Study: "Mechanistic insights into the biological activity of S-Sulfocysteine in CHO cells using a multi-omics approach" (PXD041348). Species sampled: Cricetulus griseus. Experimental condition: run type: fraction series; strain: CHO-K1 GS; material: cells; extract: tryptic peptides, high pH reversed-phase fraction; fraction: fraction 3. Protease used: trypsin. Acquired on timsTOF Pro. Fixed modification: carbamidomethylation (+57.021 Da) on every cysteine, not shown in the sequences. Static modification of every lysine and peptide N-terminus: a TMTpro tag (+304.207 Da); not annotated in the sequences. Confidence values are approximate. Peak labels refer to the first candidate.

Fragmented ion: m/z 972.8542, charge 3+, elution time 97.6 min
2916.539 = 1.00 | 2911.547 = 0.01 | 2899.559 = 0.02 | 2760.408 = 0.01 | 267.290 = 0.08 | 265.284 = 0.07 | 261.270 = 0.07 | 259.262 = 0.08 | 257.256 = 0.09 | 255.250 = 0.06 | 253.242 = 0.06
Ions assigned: parent at 2916.539
Possible peptides:
* CEVLCSQSSKPVTLTVEQSR	low, 60%
* other	low, 40%